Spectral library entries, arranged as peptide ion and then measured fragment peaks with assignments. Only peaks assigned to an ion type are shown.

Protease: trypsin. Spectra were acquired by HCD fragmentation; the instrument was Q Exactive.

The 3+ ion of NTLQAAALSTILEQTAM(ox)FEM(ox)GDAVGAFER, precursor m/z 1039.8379
(214.118 4.97)(AAA internal) (215.138 6.68)(TL internal) (216.097 36.67)(b2) (242.149 10.38)(LQ internal)
(243.133 6.90)(LE internal) (271.139 5.05)(QAA internal) (284.160 12.24)(LST-18 internal) (287.134 5.75)(y2-17)
(301.186 6.26)(a3) (302.170 5.26)(LST internal) (304.161 16.85)(y2) (311.171 17.96)(b3-18)
(313.186 5.71)(LQA internal) (327.202 5.30)(AAAL internal) (329.181 17.64)(b3) (424.153 5.64)(M(ox)FE internal)
(451.229 37.23)(y3) (457.239 10.25)(b4) (510.266 5.66)(b5-18) (522.266 14.58)(y4)
(528.277 14.33)(b5) (579.287 100.00)(y5) (582.286 8.48)(b6-17) (599.313 12.74)(b6)
(652.339 7.81)(b7-18) (653.323 15.52)(b7-17) (670.351 17.79)(b7) (678.355 27.15)(y6)
(749.392 43.68)(y7) (765.424 5.98)(b8-18) (766.409 12.30)(b8-17) (783.434 16.36)(b8)
(864.420 9.16)(y8) (870.464 5.27)(b9) (921.440 36.99)(y9) (1004.477 14.71)(y10-64)
(1066.588 7.97)(b11-18) (1068.476 22.75)(y10) (1133.520 15.67)(y11-64) (1197.519 19.43)(y11)
(1280.588 16.72)(y12-64) (1344.587 21.67)(y12) (1427.623 13.57)(y13-64) (1491.622 12.48)(y13)
(1498.660 12.98)(y14-64) (1562.658 11.75)(y14) (1599.708 10.43)(y15-64) (1663.711 10.31)(y15)
(1727.762 5.54)(y16-64) (1856.807 6.12)(y17-64)
Probability: 99%

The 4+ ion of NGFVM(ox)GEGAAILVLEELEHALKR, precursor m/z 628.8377
(175.119 48.38)(y1) (200.139 81.27)(y3-17^2+) (303.213 7.99)(y2) (319.139 14.02)(b3)
(342.202 15.75)(VLE internal) (433.764 14.40)(y7^2+) (487.335 15.75)(y4) (489.278 7.42)(y8-18^2+)
(498.284 15.70)(y8^2+) (553.799 22.04)(y9-18^2+) (562.806 37.51)(y9^2+) (619.348 100.00)(y10^2+)
(624.396 29.77)(y5) (668.882 64.54)(y11^2+) (725.422 44.56)(y12^2+) (725.923 52.65)(y12^2+ isotope)
(753.433 31.14)(y6) (781.964 12.84)(y13^2+) (866.519 21.23)(y7) (867.521 22.09)(y7 isotope)
(950.403 12.59)(b10) (995.561 19.13)(y8) (1124.599 26.10)(y9) (1237.686 20.45)(y10)
Probability: 99%

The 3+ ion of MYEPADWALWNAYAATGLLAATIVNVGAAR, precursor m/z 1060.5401
(235.107 12.06)(AY internal) (246.156 4.84)(y2) (267.116 40.87)(a2) (272.159 5.61)(TGL internal)
(284.123 22.19)(PAD internal) (293.112 10.42)(YE internal) (295.111 27.10)(b2) (301.128 4.44)(WN internal)
(306.145 3.89)(AYA internal) (317.193 6.59)(y3) (349.150 10.56)(NAY internal) (357.186 3.94)(y4-17)
(374.214 28.17)(y4) (424.152 27.42)(b3) (470.202 6.16)(PADW internal) (473.282 5.79)(y5)
(541.239 12.21)(PADWA internal) (570.296 4.39)(y6-17) (587.324 44.87)(y6) (654.321 16.42)(PADWAL internal)
(686.393 96.29)(y7) (707.269 4.46)(b6) (799.476 49.63)(y8) (893.346 15.21)(b7)
(900.524 73.34)(y9) (953.554 5.81)(y10-18) (964.384 20.01)(b8) (971.562 85.89)(y10)
(1024.589 10.38)(y11-18) (1042.598 100.00)(y11) (1077.469 15.19)(b9) (1137.671 9.58)(y12-18)
(1155.683 38.99)(y12) (1263.552 11.63)(b10) (1325.796 20.64)(y14) (1426.828 5.46)(y15)
(1431.596 4.28)(b12-17)
Probability: 99%

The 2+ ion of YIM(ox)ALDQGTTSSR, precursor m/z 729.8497
(136.076 100.00)(immonium Y) (175.119 14.07)(y1) (191.085 23.69)(M(ox)A-28 internal) (219.080 29.42)(M(ox)A internal)
(249.160 88.53)(a2) (261.127 8.45)(IM(ox) internal) (262.151 6.88)(y2) (277.155 32.54)(b2)
(332.164 24.96)(IM(ox)A internal) (349.182 9.03)(y3) (360.192 6.20)(b3-64) (424.190 40.21)(b3)
(431.229 2.73)(b4-64) (447.190 7.38)(M(ox)ALD internal) (450.231 9.94)(y4) (467.232 4.59)(a4)
(495.227 17.85)(b4) (551.278 7.42)(y5) (559.776 4.84)(y11-64^2+) (591.774 3.30)(y11^2+)
(592.276 3.73)(y11^2+ isotope) (697.849 5.64)(prec-64^2+) (718.347 4.50)(y7-18) (719.332 10.31)(y7-17)
(736.358 47.49)(y7) (834.362 4.72)(b7-17) (947.448 2.76)(y9-17) (964.469 40.94)(y9)
(1035.506 54.30)(y10) (1118.544 34.20)(y11-64) (1182.542 21.81)(y11)
Probability: 99%